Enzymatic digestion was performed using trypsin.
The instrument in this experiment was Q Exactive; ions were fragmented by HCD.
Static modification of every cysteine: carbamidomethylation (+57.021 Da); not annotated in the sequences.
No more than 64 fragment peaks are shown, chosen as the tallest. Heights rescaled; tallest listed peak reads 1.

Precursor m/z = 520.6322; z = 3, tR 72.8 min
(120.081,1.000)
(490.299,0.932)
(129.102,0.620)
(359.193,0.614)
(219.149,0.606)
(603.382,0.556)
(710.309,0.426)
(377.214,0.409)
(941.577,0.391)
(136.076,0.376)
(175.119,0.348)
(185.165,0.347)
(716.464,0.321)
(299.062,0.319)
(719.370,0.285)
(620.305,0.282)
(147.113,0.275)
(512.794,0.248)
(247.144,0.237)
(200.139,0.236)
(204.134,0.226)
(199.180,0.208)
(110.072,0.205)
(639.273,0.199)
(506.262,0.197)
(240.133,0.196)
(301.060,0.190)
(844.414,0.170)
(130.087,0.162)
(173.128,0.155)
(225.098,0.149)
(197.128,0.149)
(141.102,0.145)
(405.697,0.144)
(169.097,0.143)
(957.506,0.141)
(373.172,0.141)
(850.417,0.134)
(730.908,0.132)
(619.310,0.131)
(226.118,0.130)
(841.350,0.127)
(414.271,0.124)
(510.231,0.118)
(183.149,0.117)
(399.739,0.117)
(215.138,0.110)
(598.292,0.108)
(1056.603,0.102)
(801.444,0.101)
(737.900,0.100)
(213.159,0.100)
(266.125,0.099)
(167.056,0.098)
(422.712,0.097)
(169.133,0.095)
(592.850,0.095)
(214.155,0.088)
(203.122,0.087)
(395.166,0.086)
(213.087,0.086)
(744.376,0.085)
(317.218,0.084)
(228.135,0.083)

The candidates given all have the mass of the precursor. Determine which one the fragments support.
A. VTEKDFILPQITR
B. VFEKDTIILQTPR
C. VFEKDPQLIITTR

The answer is C, VFEKDPQLIITTR.

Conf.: 99%
Peak identities:
- 120.081: imm. F
- 490.299: y4
- 219.149: a2
- 603.382: y5
- 377.214: y3
- 941.577: y8
- 175.119: y1
- 716.464: y6
- 247.144: b2
- 844.414: b7
- 957.506: b8
- 373.172: int(EKD)
- 730.908: y12^2+
- 619.310: b5
- 1056.603: y9
- 422.712: b7^2+
- 592.850: y10^2+